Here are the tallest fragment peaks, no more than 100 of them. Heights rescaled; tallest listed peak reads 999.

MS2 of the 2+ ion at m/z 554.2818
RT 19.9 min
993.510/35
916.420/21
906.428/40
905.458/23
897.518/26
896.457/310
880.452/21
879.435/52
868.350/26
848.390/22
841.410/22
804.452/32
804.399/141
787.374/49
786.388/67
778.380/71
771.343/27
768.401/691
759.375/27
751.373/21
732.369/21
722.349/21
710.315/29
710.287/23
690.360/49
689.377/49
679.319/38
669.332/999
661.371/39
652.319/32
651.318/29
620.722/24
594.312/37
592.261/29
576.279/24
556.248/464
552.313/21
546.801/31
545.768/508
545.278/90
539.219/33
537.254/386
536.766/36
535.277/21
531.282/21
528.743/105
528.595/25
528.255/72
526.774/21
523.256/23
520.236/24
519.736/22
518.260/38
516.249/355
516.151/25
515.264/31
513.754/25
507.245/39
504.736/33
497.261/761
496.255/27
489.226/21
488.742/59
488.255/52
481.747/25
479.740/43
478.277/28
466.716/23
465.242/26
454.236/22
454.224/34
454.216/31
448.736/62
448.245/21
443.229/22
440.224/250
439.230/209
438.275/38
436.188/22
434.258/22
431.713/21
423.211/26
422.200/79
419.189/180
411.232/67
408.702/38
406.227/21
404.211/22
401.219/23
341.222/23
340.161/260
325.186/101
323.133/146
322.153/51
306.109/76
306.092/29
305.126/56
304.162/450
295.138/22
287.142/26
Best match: NPQVLHDER
Certainty: very strong
Close rivals: none in contention
PTMs: none
Matched intensity: 70%
Measured neutral mass: 1106.549 Da
Annotated peaks:
669.332	y5
497.261	y8^2
768.401	y6
545.768	precursor-NH3^2
556.248	y4
304.162	y2
896.457	y7
340.161	b3
440.224	y7-NH3^2
439.230	b4
419.189	y3
323.133	b3-NH3
804.399	b7
325.186	internal PQV
545.278	precursor-H2O^2
422.200	b4-NH3
786.388	b7-H2O
448.736	y7^2
488.742	y8-NH3^2
488.255	y8-H2O^2
879.435	y7-NH3
322.153	b3-H2O
689.377	b6
690.360	internal PQVLHD
787.374	b7-NH3
438.275	internal PQVL
993.510	y8
539.219	y4-NH3
651.318	y5-H2O
478.277	internal QVLH
552.313	b5
751.373	y6-NH3
916.420	b8-NH3

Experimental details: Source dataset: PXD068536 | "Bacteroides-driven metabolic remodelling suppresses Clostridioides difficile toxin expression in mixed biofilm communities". In terms of species, the sample is from Phocaeicola dorei CL02T00C15. Experimental condition: strain: CL02T00C15; medium: SAB+ broth. Protease used: trypsin. Spectra were acquired on timsTOF Pro.